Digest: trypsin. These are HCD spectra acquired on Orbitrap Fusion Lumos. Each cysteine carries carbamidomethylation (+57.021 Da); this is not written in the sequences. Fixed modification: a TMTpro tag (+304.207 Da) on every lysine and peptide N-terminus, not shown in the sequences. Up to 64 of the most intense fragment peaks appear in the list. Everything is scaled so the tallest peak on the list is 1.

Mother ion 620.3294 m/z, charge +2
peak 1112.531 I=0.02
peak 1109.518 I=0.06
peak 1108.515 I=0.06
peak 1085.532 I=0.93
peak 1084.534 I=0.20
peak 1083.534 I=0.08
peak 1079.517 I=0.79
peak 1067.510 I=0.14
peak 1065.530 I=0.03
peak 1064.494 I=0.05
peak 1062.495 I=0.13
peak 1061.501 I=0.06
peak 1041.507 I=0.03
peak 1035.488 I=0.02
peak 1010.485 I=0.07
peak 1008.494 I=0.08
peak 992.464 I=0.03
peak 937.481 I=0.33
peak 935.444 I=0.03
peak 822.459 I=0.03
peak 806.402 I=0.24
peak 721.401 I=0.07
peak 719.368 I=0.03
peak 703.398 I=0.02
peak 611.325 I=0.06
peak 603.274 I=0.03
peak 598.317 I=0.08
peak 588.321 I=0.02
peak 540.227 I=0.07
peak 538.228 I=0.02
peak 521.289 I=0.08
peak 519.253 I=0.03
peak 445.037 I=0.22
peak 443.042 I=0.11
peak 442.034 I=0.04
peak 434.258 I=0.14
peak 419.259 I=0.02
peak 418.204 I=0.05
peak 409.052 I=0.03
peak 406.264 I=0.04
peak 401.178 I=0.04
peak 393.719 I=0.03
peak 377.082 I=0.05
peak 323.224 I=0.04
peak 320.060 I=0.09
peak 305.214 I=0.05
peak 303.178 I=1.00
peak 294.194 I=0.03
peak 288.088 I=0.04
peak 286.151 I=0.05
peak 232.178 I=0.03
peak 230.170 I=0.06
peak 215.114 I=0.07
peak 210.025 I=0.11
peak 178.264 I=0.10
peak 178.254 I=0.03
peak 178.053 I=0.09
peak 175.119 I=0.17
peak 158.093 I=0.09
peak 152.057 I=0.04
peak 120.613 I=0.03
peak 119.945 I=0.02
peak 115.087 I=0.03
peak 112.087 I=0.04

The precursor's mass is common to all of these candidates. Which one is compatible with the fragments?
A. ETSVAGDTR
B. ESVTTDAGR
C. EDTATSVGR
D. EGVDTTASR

B = ESVTTDAGR. Number of matched b and y ions: 6 for A, 12 for B, 4 for C and 4 for D.

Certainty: 99%
Fragment assignments: 175.119: y1 | 303.178: y3 | 418.204: y4 | 519.253: y5 | 719.368: y7 | 806.402: y8 | 434.258: b1 | 521.289: b2 | 721.401: b4 | 822.459: b5 | 937.481: b6 | 1065.530: b8 | 158.093: y1-NH3 | 215.114: y2-NH3 | 286.151: y3-NH3 | 401.178: y4-NH3 | 603.274: y6-NH3 | 703.398: b4-H2O | 406.264: a1 | 611.325: precursor-H2O++ | 112.087: imm. R-NH3 | 305.214: intact tag